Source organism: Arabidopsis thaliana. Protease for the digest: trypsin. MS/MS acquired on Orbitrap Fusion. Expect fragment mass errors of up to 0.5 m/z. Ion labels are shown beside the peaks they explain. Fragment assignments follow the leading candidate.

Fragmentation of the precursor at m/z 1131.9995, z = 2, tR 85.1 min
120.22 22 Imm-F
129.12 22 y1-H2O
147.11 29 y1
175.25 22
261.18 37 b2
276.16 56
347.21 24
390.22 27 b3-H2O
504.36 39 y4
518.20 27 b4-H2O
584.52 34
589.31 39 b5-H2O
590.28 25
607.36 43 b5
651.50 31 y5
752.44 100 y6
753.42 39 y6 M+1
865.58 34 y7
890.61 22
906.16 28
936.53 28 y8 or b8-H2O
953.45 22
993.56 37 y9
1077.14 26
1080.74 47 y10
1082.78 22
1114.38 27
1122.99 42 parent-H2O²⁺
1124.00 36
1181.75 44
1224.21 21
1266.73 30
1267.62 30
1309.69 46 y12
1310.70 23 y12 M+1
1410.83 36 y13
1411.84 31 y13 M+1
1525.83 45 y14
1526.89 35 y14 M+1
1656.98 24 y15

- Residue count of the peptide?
  Residues: 20.

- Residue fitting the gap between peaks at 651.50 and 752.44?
  The step is 100.94; threonine (T) has residue mass 101.05 and matches it.

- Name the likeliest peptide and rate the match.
  EMFQAMDTDNSGAITFDELK
Estimated confidence: very high, 99%
Not ruled out: -

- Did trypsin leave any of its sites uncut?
  It has none.

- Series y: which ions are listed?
  y1, y4, y5, y6, y7, y9, y10, y12, y13, y14 and y15.

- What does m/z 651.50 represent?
  The peak at m/z 651.50 comes from y5, that is, the last 5 residues (FDELK), charge 1+.